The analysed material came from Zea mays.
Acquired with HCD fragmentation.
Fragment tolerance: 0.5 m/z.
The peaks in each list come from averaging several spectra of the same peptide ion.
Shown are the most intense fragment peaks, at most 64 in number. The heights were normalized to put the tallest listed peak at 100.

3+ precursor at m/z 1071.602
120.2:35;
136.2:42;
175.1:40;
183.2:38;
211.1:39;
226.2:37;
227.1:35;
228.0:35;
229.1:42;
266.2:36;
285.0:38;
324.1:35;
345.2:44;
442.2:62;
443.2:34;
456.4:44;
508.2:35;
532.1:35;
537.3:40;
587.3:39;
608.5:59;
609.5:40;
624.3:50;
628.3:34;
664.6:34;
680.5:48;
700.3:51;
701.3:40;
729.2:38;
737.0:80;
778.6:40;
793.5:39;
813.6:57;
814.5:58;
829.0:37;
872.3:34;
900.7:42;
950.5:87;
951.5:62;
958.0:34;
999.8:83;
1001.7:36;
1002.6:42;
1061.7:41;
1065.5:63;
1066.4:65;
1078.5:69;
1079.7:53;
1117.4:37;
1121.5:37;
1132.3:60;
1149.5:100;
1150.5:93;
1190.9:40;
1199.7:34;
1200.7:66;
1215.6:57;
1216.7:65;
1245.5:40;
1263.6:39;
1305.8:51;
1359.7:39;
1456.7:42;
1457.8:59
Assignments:
175.1 → y1
345.2 → y3
587.3 → y5
700.3 → y6
813.6 → y7
950.5 → y8
1216.7 → y10
1457.8 → y13
814.5 → y15++
900.7 → y25+++
1149.5 → b11
1359.7 → b13
680.5 → b13++
737.0 → b14++
793.5 → b15++
829.0 → b16++
1132.3 → b22++
1200.7 → b23++
1065.5 → parent-H2O+++
951.5 → y8 13C
Leading candidate: SEAPEPTRPAIPILLAVGAIHQ(deam)HLIQNGLR - 65% or SEAPEPTRPAIPILLAVGAIHQHLIQN(deam)GLR - 35%
Source protein: Ferredoxin-dependent glutamate synthase, chloroplastic (GLSF, P23225) | Protein positions: 708-737